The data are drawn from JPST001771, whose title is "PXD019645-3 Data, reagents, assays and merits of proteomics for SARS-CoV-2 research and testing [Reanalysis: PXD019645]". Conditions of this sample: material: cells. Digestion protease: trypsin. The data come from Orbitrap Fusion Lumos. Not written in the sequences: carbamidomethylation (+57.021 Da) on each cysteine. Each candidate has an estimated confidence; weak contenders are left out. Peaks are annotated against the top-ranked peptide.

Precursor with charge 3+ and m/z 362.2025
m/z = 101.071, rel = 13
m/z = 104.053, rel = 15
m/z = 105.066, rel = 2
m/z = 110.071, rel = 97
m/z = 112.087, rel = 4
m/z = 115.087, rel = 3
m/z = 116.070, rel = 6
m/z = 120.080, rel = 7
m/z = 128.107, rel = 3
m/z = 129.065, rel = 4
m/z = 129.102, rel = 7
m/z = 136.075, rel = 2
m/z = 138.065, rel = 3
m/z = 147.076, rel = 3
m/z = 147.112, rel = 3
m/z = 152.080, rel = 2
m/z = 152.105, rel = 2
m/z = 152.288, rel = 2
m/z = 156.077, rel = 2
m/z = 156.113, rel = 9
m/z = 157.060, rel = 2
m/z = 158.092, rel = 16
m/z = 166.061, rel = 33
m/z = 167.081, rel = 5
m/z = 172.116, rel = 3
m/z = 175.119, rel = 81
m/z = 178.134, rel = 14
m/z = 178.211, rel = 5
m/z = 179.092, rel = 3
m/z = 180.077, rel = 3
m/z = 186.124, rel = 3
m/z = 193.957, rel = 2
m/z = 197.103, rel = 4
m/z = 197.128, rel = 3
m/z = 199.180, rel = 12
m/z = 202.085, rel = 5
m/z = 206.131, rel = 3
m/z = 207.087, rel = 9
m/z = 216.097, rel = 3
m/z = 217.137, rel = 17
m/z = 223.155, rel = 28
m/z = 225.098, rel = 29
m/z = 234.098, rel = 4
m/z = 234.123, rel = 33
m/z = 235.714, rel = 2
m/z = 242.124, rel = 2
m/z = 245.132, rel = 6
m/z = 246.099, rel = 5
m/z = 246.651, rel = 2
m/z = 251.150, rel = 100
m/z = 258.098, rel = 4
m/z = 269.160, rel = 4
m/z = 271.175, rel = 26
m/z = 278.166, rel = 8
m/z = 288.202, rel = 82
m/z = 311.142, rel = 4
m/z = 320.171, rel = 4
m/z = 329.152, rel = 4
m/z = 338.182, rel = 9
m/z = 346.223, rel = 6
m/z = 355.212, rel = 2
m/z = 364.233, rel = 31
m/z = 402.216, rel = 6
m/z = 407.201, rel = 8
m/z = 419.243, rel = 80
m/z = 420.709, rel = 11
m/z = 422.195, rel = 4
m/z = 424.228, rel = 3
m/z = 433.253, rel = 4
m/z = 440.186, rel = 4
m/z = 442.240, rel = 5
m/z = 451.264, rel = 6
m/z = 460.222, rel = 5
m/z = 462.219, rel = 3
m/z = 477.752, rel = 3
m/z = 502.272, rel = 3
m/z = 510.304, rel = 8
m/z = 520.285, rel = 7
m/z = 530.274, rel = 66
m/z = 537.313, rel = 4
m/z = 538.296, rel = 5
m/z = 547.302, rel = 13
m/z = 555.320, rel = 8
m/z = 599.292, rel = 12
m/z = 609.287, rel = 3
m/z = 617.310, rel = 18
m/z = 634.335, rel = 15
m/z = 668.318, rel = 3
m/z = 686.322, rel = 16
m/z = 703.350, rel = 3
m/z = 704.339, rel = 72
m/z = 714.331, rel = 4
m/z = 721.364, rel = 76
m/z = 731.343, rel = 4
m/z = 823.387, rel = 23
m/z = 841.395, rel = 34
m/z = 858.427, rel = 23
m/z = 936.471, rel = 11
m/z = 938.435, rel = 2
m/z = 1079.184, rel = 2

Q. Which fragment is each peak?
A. 101.071 -> Imm-Q | 104.053 -> Imm-M | 110.071 -> Imm-H | 112.087 -> Imm-R-NH3 | 158.092 -> y1-NH3 | 175.119 -> y1 | 197.103 -> int(HS-CO) | 199.180 -> a2 | 207.087 -> int(HS-H2O) | 216.097 -> int(SQ) | 217.137 -> int(ML-CO) | 223.155 -> int(LH-CO) | 225.098 -> int(HS) | 245.132 -> int(ML) | 251.150 -> int(LH) | 271.175 -> y2-NH3 | 288.202 -> y2 | 320.171 -> int(LHS-H2O) | 338.182 -> int(LHS) | 346.223 -> b3-H2O | 364.233 -> b3 | 402.216 -> y3-NH3 | 419.243 -> y3 | 420.709 -> y7-H2O^2+ | 433.253 -> b4-H2O | 440.186 -> int(HSSQ) | 451.264 -> b4 | 460.222 -> int(SQML) | 510.304 -> a5 | 520.285 -> b5-H2O | 530.274 -> y4-NH3 | 538.296 -> b5 | 547.302 -> y4 | 617.310 -> y5-NH3 | 634.335 -> y5 | 703.350 -> y6-H2O | 704.339 -> y6-NH3 | 721.364 -> y6 | 841.395 -> y7-NH3 | 858.427 -> y7

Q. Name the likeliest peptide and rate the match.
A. LLHSSQMLR (confidence 99%)

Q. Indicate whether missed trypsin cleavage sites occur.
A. None present.

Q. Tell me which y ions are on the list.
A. y1, y2, y3, y4, y5, y6 and y7.

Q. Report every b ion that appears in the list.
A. b3, b4 and b5.

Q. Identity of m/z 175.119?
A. m/z 175.119: y1, the last residue (R), charge 1+.